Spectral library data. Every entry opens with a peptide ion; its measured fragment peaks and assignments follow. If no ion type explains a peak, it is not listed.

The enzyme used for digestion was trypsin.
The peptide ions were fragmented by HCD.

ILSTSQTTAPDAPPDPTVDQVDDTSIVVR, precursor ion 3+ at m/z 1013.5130
175.119 245 y(1)
181.097 65 int. PT-H2O
199.108 59 int. PT
199.181 55 a(2)
201.124 49 int. LS
213.087 128 int. PD
227.175 63 b(2)
244.094 54 int. DQ
274.188 88 y(2)
284.125 95 int. APD
310.140 400 int. PPD
373.256 116 y(3)
381.176 59 int. PDAP
413.204 62 int. DPTV
508.241 50 int. PPDPT
573.376 57 y(5)
593.254 145 int. PDAPPD
607.306 56 int. PPDPTV
674.420 172 y(6)
772.400 223 y(14) 2+
789.451 148 y(7)
878.439 54 y(16) 2+
885.468 140 b(9)-H2O
903.475 97 b(9)
904.476 466 y(8)
917.956 76 y(17)-H2O 2+
918.459 114 y(17)-NH3 2+
926.969 999 y(17) 2+
1003.544 198 y(9)
1068.537 94 y(20) 2+
1114.575 66 y(10)-NH3
1131.599 155 y(10)
1168.579 79 b(12)-H2O
1186.588 77 b(12)
1246.629 360 y(11)
1345.693 90 y(12)
1543.801 331 y(14)
1755.889 107 y(16)
Chance of being right: 0.99

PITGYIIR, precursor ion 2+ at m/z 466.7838
136.076 25 imm(Y)
158.093 18 y(1)-NH3
175.119 136 y(1)
183.149 811 a(2)
211.144 173 b(2)
215.139 30 int. IT
271.176 39 y(2)-NH3
288.203 24 y(2)
312.192 30 b(3)
322.140 54 int. TGY
384.261 15 y(3)-NH3
401.287 36 y(3)
409.251 11 y(7)-H2O 2+
435.224 37 int. ITGY
457.779 29 prec-H2O 2+
564.351 33 y(4)
621.372 175 y(5)
704.410 21 y(6)-H2O
705.398 23 y(6)-NH3
722.419 999 y(6)
817.493 29 y(7)-H2O
835.504 278 y(7)
Chance of being right: 0.99